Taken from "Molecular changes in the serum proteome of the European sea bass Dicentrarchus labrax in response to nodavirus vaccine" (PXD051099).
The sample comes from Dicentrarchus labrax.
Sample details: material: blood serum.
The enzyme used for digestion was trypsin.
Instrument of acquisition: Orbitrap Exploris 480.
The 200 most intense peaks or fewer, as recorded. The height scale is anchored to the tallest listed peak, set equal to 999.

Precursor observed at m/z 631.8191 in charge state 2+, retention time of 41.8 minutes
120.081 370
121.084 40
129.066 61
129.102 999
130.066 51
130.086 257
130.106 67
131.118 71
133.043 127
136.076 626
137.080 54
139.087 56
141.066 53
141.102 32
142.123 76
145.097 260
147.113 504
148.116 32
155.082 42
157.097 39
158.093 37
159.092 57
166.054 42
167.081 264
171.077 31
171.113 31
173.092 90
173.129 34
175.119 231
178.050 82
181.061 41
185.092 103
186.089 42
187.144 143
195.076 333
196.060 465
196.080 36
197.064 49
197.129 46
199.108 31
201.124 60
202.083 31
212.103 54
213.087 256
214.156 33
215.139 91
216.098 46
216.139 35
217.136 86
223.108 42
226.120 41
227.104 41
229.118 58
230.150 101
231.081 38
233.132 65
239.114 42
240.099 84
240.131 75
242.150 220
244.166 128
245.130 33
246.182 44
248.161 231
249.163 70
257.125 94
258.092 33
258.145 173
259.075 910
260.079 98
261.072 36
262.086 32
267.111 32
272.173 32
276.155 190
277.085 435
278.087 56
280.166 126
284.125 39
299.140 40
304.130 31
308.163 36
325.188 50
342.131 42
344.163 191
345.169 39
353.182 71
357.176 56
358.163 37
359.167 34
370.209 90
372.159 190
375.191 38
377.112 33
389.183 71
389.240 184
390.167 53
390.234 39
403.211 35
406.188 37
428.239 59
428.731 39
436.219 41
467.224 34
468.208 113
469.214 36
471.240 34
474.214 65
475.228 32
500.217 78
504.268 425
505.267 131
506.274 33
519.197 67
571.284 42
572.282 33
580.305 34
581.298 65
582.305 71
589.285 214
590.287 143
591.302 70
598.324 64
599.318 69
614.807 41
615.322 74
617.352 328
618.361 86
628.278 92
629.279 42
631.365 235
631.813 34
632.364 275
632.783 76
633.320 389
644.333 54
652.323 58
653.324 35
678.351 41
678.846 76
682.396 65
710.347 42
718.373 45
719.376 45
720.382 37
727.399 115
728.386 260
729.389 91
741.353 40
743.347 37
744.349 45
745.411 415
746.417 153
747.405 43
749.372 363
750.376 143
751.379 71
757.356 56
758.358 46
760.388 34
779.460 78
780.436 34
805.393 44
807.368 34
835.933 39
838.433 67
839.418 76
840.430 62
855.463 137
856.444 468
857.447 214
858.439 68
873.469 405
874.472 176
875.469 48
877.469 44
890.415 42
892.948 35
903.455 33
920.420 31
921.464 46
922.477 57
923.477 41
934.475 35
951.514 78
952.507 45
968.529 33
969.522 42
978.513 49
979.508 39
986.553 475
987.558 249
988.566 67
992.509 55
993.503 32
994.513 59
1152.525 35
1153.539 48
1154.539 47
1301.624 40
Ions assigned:
* 129.102 = y1-18
* 259.075 = b2-18
* 147.113 = y1
* 986.553 = y8
* 856.444 = y7-17
* 277.085 = b2
* 504.268 = y4
* 745.411 = y6
* 873.469 = y7
* 617.352 = y5
* 728.386 = y6-17
* 130.086 = y1-17
* 213.087 = b2-64
* 987.558 = y8 isotope
* 857.447 = y7-17 isotope
* 372.159 = b3-18
* 276.155 = y2
* 389.240 = y3
* 874.472 = y7 isotope
* 258.145 = y2-18
* 746.417 = y6 isotope
* 855.463 = y7-18
* 505.267 = y4 isotope
* 727.399 = y6-18
* 260.079 = b2-18 isotope
* 628.278 = b5-18
* 729.389 = y6-17 isotope
* 370.209 = IQQ internal
* 618.361 = y5 isotope
* 500.217 = b4-18
* 389.183 = M[Oxidation]IQ internal
* 988.566 = y8 2nd isotope
* 130.106 = y1-18 isotope
* 278.087 = b2 isotope
* 357.176 = QID internal
* 390.167 = b3
* 875.469 = y7 2nd isotope
* 969.522 = y8-17
* 629.279 = b5-18 isotope
* 358.163 = DLE internal
* 506.274 = y4 2nd isotope
* 148.116 = y1 isotope
Sequence: EM[Oxidation]IQQIDLEK
Confidence in the match: high, 99%
Theoretical neutral mass: 1261.6224 Da
Precursor error: +1.0 ppm
Explained intensity: 43%
Backbone bonds with an ion: 8 of 9
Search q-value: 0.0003
Protein's organism: Dicentrarchus labrax
Measured neutral mass: 1261.624 Da